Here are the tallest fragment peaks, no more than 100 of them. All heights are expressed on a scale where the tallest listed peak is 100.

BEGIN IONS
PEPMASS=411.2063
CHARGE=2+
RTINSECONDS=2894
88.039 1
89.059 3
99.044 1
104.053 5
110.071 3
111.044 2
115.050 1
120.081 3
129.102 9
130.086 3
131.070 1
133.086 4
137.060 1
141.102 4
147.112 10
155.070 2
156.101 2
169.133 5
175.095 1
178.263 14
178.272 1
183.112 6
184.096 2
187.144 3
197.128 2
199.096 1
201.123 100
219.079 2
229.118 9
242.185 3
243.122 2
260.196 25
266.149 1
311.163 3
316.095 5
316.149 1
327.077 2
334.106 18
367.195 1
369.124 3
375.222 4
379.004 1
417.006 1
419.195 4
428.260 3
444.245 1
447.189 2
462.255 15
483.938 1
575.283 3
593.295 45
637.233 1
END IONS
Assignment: DLMSDLK [99%]
Modifications: none
Calculated mass: 820.4001 Da
Precursor mass error: -2.4 ppm
Bonds covered: 5 of 6
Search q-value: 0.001
Protein match: Annexin (ANXA6, A0A2I3LXD9)
Fragment annotation: 201.123 a2; 593.295 y5; 260.196 y2; 334.106 internal-MSD; 462.255 y4; 147.112 y1; 129.102 y1-H2O; 229.118 b2; 104.053 M immonium; 316.095 internal-MSD-H2O; 419.195 a4; 375.222 y3; 242.185 y2-H2O; 130.086 y1-NH3; 575.283 y5-H2O; 447.189 b4; 219.079 internal-MS; 316.149 internal-SDL; 88.039 a1; 444.245 y4-H2O

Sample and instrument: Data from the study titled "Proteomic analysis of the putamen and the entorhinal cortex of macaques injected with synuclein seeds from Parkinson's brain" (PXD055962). The proteins were cleaved with trypsin. Which instrument and fragmentation? Orbitrap Fusion Lumos and HCD.